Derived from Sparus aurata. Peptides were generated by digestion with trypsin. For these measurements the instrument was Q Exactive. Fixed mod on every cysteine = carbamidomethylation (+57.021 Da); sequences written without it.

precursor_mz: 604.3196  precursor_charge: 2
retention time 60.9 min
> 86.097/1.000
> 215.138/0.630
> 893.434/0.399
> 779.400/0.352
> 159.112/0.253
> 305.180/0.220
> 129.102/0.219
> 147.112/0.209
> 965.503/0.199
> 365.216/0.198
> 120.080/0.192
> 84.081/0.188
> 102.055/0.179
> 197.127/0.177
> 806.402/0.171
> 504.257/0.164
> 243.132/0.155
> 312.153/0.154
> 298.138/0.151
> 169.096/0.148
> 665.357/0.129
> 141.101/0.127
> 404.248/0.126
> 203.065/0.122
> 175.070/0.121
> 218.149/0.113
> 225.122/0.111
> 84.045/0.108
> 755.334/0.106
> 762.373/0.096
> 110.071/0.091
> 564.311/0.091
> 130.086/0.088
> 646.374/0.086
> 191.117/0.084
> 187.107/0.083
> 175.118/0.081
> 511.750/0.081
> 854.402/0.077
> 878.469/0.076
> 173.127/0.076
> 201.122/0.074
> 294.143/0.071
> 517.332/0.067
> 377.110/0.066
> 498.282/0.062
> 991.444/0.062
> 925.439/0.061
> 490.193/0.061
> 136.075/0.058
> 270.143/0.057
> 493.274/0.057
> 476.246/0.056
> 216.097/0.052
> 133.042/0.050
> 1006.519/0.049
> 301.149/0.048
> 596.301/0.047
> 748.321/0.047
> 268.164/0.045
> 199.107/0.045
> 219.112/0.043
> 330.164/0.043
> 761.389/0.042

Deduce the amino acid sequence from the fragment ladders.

With a charge of 2+, the precursor at m/z 604.3196 amounts to 1206.625 Da as a neutral molecule.

Starting from water plus a proton (19.018), the y series reads from the C-terminus:
y1 147.112: +128.094 = K
y2 218.149: +71.037 = A
y3 365.216: +147.067 = F
y4 493.274: +128.058 = Q
y5 564.311: +71.037 = A
y6 665.357: +101.046 = T
y7 779.400: +114.043 = N
y8 878.469: +99.069 = V
y9 965.503: +87.034 = S
Remaining mass between the last y ion and MH+: 242.13 = tentatively E + L/I, or K + N, order unknown

b series, N-terminal residue first, counted from a proton (1.007):
b2 243.132: +242.125 = tentatively E + L/I, or K + N, order unknown
b3 330.164: +87.032 = S

Sequence with mass gaps: <242.125>SVNTAQFAK.

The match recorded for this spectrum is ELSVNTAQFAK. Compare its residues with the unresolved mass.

Gap 242.125 -> EL (242.127)
Calculated mass 1206.624 Da; observed 1206.625 Da.

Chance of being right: 99%
Fragment matches:
- imm. E-H2O, 84.045
- imm. K-NH3, 84.081
- imm. L/I, 86.097
- a1, 102.055
- imm. F, 120.080
- y1-H2O, 129.102
- y1-NH3, 130.086
- y1, 147.112
- internal SV-CO, 159.112
- internal SV-H2O, 169.096
- internal SV, 187.107
- internal FA-CO, 191.117
- y2-NH3, 201.122
- a2, 215.138
- internal NT, 216.097
- y2, 218.149
- internal FA, 219.112
- b2-H2O, 225.122
- b2, 243.132
- internal SVN, 301.149
- b3-H2O, 312.153
- b3, 330.164
- y3, 365.216
- y4-NH3, 476.246
- y4, 493.274
- y5, 564.311
- y6, 665.357
- y7-H2O, 761.389
- y7-NH3, 762.373
- y7, 779.400
- y8, 878.469
- y9, 965.503
Likely interfering peptide: DSLSCEIVSAK (2+, m/z 604.79): b2 203.065, y3 305.180, y4 404.248, y5 517.332, y6 646.374, y7 806.402, y8 893.434, y9 1006.519